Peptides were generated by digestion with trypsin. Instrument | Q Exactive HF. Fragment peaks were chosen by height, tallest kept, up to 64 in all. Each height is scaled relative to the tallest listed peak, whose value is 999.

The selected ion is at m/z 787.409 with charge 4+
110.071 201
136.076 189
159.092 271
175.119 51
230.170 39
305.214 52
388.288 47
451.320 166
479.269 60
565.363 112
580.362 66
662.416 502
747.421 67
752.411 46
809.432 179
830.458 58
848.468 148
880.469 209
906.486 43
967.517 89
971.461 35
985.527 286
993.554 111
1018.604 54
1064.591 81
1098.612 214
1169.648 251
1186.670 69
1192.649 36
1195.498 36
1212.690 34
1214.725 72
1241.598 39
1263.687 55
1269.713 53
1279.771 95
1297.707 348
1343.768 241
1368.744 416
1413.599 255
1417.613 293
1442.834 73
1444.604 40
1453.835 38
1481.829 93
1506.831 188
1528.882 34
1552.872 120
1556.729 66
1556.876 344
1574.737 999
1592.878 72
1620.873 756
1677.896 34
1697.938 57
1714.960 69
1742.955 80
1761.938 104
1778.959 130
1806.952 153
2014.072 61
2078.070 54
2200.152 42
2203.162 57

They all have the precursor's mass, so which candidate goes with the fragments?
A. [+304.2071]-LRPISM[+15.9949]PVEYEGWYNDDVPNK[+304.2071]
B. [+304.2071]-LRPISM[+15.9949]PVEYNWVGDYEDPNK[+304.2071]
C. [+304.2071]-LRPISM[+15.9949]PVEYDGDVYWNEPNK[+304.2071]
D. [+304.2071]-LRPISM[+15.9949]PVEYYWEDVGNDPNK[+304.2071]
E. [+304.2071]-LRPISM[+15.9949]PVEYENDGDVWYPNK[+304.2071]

B: [+304.2071]-LRPISM[+15.9949]PVEYNWVGDYEDPNK[+304.2071].

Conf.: 0.99
Matched peaks: imm Y (136.076), imm W (159.092), tag ion (305.214), y1+ (451.320), y2+ (565.363), y3+ (662.416), y5+ (906.486), b6+ (1018.604), b8+ (1214.725), y8+ (1241.598), b9-CH4SO+ (1279.771), b9+ (1343.768), b10-CH4SO+ (1442.834), b10+ (1506.831), b11-CH4SO+ (1556.876), a11+ (1592.878), b11+ (1620.873), b12-CH4SO+ (1742.955), a12+ (1778.959), b12+ (1806.952), b15-CH4SO+ (2014.072), b15+ (2078.070)